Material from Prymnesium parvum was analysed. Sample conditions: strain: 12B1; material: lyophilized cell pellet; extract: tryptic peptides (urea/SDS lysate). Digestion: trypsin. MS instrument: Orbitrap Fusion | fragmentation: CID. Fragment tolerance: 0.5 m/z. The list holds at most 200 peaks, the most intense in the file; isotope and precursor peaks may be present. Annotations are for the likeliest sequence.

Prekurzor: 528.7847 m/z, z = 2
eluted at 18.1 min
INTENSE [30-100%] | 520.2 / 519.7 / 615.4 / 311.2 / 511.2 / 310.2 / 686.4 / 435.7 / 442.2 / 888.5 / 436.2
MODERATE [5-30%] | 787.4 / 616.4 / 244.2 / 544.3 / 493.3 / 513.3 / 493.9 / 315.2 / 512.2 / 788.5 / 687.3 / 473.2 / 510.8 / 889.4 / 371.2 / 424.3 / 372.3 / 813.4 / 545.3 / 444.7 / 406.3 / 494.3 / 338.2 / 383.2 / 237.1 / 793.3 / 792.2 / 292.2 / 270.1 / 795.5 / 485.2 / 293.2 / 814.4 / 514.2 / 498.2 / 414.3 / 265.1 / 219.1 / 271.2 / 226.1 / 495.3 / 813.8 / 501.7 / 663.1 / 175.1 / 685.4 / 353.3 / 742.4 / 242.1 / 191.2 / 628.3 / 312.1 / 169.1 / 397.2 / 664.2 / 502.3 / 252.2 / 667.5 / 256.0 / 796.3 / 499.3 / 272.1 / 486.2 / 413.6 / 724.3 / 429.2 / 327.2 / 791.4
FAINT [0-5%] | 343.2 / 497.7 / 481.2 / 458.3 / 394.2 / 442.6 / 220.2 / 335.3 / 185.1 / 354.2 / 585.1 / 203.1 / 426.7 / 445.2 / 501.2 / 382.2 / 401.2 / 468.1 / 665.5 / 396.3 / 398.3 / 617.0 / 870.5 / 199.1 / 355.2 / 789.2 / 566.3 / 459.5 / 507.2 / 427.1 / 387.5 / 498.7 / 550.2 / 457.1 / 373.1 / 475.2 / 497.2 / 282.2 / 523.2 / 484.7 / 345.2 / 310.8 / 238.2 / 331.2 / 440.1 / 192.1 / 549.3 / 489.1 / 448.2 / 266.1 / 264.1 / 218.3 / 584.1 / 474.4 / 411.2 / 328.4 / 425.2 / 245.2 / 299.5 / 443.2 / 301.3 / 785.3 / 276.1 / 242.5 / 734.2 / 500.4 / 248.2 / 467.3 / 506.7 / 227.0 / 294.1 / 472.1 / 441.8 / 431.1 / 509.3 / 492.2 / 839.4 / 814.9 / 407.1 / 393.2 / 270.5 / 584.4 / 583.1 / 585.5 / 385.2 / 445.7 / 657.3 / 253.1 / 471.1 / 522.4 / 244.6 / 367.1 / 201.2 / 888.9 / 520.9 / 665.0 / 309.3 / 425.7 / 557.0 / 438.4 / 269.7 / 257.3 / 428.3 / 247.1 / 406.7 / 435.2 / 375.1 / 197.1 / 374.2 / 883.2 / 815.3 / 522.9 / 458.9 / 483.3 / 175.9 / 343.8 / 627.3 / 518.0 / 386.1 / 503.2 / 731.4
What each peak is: 244.2 y2; 315.2 y3; 372.3 y4; 473.2 y5; 544.3 y6; 615.4 y7; 686.4 y8; 787.4 y9; 888.5 y10; 444.7 y10++; 493.3 y11++; 169.1 b2; 270.1 b3; 371.2 b4; 442.2 b5; 513.3 b6; 685.4 b8; 742.4 b9; 813.4 b10; 226.1 y2-H2O; 424.3 b5-H2O; 566.3 b7-H2O; 795.5 b10-H2O; 414.3 a5; 519.7 precursor-H2O++; 373.1 y4 isotope; 425.2 b5-H2O isotope; 474.4 y5 isotope; 514.2 b6 isotope; 616.4 y7 isotope; 687.3 y8 isotope; 796.3 b10-H2O isotope
Proposed sequence: APTTAAATGAPK
Estimated probability: 0.99
Not ruled out: nothing close
Theoretical neutral mass: 1055.5611 Da | Share of listed intensity explained: 38% | Taxon: Prymnesium parvum | Observed mass: 1055.555 Da | Residues the ladder does not order: P11-K12